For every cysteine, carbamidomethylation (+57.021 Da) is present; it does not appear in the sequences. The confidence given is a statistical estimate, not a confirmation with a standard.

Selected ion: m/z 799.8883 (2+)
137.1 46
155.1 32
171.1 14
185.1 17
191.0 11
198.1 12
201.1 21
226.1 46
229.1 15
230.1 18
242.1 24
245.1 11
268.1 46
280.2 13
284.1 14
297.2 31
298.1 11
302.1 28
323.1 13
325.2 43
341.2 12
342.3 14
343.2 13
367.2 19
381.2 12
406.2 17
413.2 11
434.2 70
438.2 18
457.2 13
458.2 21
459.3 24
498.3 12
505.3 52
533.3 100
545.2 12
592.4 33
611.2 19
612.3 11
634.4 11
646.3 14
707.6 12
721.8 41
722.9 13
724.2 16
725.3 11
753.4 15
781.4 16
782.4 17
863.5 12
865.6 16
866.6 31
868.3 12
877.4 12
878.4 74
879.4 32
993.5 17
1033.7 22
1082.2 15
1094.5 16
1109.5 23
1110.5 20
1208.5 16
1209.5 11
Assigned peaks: 155.1 y_1 +K(+8) | 268.1 y_2 +L | 498.3 y_4 +DD | 634.4 y_5 +K(+8) | 781.4 y_6 +F | 878.4 y_7 +P | 993.5 y_8 +D | 1094.5 y_9 +T | 1208.5 y_10 +N | 505.3 b_5 | 137.1 y_1-H2O | 201.1 b_2-H2O | 302.1 b_3-H2O | 191.0 a_2 | 879.4 y_7 isotope | 1209.5 y_10 isotope
Best match: MSTANTDPFK(+8)DDLK(+8) (99%)
Formula: C55[13C]12H107N13[15N]4O25S
Matched intensity: 30%
Bonds covered: 9 of 13
Neutral mass: 1597.762 Da
Stretches of unproven order: M1-A4

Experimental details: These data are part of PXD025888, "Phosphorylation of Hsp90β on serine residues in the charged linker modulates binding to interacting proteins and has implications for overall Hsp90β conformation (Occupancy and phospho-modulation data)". Sample source (organism): Homo sapiens. Instrument = Orbitrap Fusion. Fragment masses are of low resolution, good to about 0.5 m/z.